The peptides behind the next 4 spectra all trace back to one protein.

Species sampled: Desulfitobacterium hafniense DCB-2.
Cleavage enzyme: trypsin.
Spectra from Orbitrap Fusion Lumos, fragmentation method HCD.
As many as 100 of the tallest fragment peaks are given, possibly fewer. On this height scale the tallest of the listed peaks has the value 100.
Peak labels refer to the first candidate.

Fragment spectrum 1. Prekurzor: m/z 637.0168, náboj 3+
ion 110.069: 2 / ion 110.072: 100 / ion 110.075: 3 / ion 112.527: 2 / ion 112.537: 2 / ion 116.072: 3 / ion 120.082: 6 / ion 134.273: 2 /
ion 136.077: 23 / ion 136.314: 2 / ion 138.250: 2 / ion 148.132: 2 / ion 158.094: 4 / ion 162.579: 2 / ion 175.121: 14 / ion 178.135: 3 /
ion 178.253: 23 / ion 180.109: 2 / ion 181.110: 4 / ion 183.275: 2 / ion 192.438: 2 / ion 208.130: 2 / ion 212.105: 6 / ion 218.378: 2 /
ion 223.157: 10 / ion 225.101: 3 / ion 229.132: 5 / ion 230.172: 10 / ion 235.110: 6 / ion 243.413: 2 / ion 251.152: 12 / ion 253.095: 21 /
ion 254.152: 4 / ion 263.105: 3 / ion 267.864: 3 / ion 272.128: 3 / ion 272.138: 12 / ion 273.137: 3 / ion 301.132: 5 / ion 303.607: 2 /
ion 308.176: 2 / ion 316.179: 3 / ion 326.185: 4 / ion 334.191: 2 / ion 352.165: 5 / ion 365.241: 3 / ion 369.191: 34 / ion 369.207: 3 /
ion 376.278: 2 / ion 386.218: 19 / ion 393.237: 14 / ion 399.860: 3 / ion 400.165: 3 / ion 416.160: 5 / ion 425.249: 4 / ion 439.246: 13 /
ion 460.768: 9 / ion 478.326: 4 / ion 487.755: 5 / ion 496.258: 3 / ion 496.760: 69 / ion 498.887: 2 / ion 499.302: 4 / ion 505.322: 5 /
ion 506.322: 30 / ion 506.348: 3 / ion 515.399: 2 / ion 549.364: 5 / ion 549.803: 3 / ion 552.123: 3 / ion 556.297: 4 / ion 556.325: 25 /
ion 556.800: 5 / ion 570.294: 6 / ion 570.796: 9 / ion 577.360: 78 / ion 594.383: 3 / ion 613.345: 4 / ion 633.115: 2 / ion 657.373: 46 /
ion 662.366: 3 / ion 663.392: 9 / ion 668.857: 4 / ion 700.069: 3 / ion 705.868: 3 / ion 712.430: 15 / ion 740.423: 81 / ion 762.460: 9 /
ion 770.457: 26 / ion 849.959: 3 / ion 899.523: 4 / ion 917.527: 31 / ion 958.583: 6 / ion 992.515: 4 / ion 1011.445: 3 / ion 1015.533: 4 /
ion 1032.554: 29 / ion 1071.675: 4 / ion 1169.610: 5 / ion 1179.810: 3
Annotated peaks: y1 +R = 175.121, y3 +PN = 386.218, y4 +L = 499.302, y5 +G = 556.325, y6 +T = 657.373, y7 +L = 770.457, y8 +F = 917.527, y9 +D = 1032.554, y10 +H = 1169.610, b1 +(tmt)-Y = 393.237, b2 +L = 506.322, b3 +A = 577.360, b4 +Y = 740.423, b5++ +H = 439.246, b6 +D = 992.515, b6++ = 496.760, b7++ +F = 570.294, b10++ +LTG = 705.868, y1-NH3 = 158.094, y2-NH3 = 272.138, y3-NH3 = 369.191, y8-H2O = 899.523, y9-NH3 = 1015.533, b6-H2O++ = 487.755, a1 = 365.241, a2 = 478.326, a3 = 549.364, a4 = 712.430, int. PN = 212.105, int. HD-CO = 225.101, int. AY = 235.110, int. HD = 253.095, int. DF = 263.105, int. YH-CO = 273.137, int. YH = 301.132, int. HDF = 400.165, int. YHD = 416.160, immonium H = 110.072, immonium F = 120.082, immonium Y = 136.077, whole tag = 230.172
Leading candidate: (tmt)-YLAYHDFLTGLPNR, probability 0.99

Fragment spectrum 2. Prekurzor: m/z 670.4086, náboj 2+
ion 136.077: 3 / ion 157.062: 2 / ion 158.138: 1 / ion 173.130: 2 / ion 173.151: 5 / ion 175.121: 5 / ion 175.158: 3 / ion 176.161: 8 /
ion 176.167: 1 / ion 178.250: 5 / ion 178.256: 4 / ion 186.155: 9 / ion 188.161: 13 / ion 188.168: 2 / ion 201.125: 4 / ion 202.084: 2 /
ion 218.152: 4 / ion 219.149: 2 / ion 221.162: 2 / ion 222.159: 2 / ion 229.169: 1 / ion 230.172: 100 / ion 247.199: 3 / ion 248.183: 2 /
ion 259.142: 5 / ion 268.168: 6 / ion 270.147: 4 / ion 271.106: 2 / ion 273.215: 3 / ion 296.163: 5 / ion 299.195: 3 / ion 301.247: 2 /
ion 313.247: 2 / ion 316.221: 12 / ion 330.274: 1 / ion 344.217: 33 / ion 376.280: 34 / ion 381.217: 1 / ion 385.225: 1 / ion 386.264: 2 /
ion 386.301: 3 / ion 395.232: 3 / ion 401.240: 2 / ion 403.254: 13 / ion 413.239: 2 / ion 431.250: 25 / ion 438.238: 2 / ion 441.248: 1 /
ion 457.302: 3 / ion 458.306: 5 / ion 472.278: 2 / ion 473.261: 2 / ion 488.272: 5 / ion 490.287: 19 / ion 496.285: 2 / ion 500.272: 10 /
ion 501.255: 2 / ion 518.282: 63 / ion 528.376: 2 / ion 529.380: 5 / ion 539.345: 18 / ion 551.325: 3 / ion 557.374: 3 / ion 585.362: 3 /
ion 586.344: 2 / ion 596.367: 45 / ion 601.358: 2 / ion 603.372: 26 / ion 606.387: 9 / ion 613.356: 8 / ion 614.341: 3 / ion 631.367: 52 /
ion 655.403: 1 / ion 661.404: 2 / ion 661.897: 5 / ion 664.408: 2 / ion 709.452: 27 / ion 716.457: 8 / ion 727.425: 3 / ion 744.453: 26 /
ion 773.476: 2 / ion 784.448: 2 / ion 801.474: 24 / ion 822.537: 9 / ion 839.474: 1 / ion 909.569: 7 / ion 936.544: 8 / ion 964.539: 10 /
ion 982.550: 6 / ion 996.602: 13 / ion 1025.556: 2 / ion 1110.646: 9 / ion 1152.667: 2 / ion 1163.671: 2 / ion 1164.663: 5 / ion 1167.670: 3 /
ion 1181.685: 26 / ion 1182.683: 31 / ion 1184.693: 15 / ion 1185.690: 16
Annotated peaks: y1 +K(tmt) = 376.280, y2 +Y = 539.345, y3 +G = 596.367, y4 +L = 709.452, y5 +L = 822.537, y6 +S = 909.569, y7 +S = 996.602, b1 +(tmt)-N = 344.217, b2 +S = 431.250, b3 +S = 518.282, b4 +L = 631.367, b5 +L = 744.453, b6 +G = 801.474, b7 +Y = 964.539, b2-H2O = 413.239, b3-H2O = 500.272, b3-NH3 = 501.255, b4-H2O = 613.356, b4-NH3 = 614.341, b5-NH3 = 727.425, b6-NH3 = 784.448, a1 = 316.221, a2 = 403.254, a3 = 490.287, a4 = 603.372, a5 = 716.457, a6 = 773.476, a7 = 936.544, prec-H2O++ = 661.404, prec-NH3++ = 661.897, int. SL-CO = 173.130, int. SL = 201.125, int. SSLL = 401.240, immonium Y = 136.077, whole tag = 230.172
Leading candidate: (tmt)-NSSLLGYK(tmt), probability 0.99

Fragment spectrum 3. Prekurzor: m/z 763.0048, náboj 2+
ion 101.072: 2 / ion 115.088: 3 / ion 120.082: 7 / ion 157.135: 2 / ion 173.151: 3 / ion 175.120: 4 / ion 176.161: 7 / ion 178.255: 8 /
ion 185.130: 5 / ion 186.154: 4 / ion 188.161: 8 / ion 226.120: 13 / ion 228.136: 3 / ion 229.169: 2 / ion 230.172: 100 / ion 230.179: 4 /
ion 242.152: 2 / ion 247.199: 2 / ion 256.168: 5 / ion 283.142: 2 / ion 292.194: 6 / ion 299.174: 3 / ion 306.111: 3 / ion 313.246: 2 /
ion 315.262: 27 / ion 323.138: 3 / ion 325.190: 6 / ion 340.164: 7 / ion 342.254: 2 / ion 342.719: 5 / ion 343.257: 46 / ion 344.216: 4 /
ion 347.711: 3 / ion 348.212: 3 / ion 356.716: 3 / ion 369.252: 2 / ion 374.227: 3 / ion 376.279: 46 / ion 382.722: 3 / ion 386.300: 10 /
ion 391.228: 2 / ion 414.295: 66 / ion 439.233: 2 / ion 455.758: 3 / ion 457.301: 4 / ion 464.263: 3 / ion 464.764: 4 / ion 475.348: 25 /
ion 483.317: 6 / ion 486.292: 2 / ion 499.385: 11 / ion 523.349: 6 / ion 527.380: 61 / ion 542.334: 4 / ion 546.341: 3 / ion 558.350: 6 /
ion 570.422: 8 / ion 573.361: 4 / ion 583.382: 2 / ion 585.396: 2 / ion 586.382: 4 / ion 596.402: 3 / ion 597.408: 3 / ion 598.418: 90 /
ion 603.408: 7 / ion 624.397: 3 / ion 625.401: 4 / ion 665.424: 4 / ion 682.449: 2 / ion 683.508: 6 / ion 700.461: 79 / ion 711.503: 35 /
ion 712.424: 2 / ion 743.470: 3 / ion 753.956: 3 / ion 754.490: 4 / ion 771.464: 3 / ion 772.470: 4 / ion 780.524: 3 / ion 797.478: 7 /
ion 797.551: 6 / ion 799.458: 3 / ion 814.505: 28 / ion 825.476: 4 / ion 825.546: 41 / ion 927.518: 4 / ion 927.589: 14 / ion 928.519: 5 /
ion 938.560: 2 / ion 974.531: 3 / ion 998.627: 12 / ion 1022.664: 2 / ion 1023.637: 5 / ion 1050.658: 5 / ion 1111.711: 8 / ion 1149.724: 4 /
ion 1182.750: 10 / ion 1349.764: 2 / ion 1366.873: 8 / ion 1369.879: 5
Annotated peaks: y1 +K(tmt) = 376.279, y2 +V = 475.348, y3 +Q = 603.408, y4 +P = 700.461, y5 +N = 814.505, y6 +I = 927.589, y7 +A = 998.627, y8 +L = 1111.711, y9 +A = 1182.750, b1 +(tmt)-L = 343.257, b2 +A = 414.295, b3 +L = 527.380, b4 +A = 598.418, b5 +I = 711.503, b6 +N = 825.546, b8 +PQ = 1050.658, b9 +V = 1149.724, y3-H2O = 585.396, y3-NH3 = 586.382, y4-H2O = 682.449, y5-NH3 = 797.478, a1 = 315.262, a2 = 386.300, a3 = 499.385, a4 = 570.422, a5 = 683.508, a6 = 797.551, a8 = 1022.664, prec-NH3++ = 754.490, int. AL-CO = 157.135, int. AL = 185.130, int. PQ = 226.120, int. IN = 228.136, int. ALA = 256.168, int. AIN = 299.174, int. INP = 325.190, int. NPQ = 340.164, int. ALAI = 369.252, int. NPQV = 439.233, immonium Q = 101.072, whole tag = 230.172
Leading candidate: (tmt)-LALAINPQVK(tmt), probability 0.99

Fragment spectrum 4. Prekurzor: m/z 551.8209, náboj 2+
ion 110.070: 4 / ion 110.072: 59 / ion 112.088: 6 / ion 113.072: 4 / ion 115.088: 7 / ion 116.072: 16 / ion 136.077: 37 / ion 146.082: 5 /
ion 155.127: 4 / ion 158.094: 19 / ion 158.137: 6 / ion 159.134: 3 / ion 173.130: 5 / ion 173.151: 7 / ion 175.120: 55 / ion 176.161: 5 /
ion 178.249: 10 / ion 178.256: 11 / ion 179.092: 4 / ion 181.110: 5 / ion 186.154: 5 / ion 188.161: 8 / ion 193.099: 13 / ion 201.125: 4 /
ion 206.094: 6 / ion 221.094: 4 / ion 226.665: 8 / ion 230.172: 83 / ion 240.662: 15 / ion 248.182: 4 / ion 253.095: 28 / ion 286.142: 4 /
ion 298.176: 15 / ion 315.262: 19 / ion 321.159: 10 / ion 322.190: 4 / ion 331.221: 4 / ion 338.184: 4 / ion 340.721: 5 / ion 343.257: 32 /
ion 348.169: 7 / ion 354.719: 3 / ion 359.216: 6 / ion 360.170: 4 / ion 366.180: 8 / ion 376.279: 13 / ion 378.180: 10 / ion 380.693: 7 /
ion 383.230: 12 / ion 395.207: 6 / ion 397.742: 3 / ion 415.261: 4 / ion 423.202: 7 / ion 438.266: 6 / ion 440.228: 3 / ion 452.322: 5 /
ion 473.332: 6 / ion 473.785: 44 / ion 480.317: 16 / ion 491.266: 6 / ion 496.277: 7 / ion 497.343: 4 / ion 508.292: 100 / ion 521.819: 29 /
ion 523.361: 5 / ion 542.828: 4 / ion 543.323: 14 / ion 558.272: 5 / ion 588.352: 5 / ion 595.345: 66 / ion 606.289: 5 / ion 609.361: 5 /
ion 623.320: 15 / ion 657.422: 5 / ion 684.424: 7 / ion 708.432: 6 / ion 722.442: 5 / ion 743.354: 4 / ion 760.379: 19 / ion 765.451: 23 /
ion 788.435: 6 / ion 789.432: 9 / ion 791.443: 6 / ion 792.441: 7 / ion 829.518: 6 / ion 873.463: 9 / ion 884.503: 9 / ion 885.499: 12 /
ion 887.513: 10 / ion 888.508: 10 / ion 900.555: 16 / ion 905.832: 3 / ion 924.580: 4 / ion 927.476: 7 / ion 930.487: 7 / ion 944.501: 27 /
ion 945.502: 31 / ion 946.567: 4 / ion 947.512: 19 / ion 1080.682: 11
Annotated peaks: y1 +R = 175.120, y2 +Y = 338.184, y3 +G = 395.207, y4 +L = 508.292, y5 +D = 623.320, y6 +H = 760.379, y6++ = 380.693, b1 +(tmt)-L = 343.257, b2 +H = 480.317, b3 +D = 595.345, b4 +L = 708.432, b4++ = 354.719, b5 +G = 765.451, b5++ = 383.230, y1-NH3 = 158.094, y2-NH3 = 321.159, y3-NH3 = 378.180, y4-NH3 = 491.266, y5-NH3 = 606.289, y6-NH3 = 743.354, a1 = 315.262, a2 = 452.322, int. GY-CO = 193.099, int. GY = 221.094, int. HD = 253.095, int. DLG = 286.142, int. HDL = 366.180, int. HDLG = 423.202, immonium H = 110.072, immonium R-NH3 = 112.088, immonium Y = 136.077, whole tag = 230.172
Leading candidate: (tmt)-LHDLGYR, probability 0.99

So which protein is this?
Diguanylate cyclase/phosphodiesterase with PAS/PAC sensor(S) (Dhaf_2313, B8FTB0).

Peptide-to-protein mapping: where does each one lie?
LALAINPQVK (166-175), NSSLLGYK (457-464), YLAYHDFLTGLPNR (553-566), LHDLGYR (806-812).

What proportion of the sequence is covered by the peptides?
The protein has 981 residues and they cover 39 of them (4%).